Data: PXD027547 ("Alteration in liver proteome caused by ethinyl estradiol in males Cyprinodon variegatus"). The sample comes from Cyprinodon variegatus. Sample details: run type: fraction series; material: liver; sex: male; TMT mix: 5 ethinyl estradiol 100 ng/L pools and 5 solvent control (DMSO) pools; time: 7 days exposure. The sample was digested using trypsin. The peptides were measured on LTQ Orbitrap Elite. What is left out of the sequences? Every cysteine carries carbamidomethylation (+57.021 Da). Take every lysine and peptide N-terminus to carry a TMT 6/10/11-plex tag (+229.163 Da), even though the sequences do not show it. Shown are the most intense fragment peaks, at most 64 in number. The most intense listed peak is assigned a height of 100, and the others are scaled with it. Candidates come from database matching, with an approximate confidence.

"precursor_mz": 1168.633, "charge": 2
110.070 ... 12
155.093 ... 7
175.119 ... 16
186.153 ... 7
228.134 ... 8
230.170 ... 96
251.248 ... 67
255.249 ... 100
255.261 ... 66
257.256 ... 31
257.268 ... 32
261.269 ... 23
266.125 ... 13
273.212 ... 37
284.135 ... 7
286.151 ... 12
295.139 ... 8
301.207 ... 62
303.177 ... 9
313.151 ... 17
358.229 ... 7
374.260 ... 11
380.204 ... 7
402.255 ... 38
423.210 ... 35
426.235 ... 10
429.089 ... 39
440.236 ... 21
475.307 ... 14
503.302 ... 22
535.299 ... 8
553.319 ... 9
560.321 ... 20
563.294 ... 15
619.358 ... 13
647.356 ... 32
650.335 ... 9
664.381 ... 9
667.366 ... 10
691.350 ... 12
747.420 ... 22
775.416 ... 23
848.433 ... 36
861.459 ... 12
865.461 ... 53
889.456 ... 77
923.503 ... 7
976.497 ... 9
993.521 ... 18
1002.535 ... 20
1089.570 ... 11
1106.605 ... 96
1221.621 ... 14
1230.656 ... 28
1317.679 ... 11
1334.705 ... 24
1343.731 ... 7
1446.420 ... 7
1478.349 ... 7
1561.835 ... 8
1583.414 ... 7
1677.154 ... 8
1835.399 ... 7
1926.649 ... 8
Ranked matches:
1. ATTGSQNILDIQPTNIHQR 0.99
PTMs: only the fixed ones
Monoisotopic mass: 2335.2447 Da
Bond coverage: 17 of 18
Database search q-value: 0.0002
Fragment matches:
ion	m/z
cleaved tag	230.170
y9	1106.605
b7	889.456
b1	301.207
y7	865.461
b2	402.255
a1	273.212
y7-NH3	848.433
y3-NH3	423.210
b5	647.356
b10	1230.656
y11	1334.705
b6	775.416
a6	747.420
b3	503.302
y3	440.236
b8	1002.535
b4	560.321
y8	993.521
internal PTN	313.151
y1	175.119
internal PTNIH	563.294
a3	475.307
y10	1221.621
a5	619.358
internal HQ	266.125
a7	861.459
internal PTNIHQ	691.350
imm. H	110.070
y2-NH3	286.151
y11-NH3	1317.679
a2	374.260
y9-NH3	1089.570
internal PTNI	426.235
y5	667.366
y5-NH3	650.335
y2	303.177
y4	553.319
y8-NH3	976.497
internal PTN-H2O	295.139
internal NI	228.134
y13	1561.835
b11	1343.731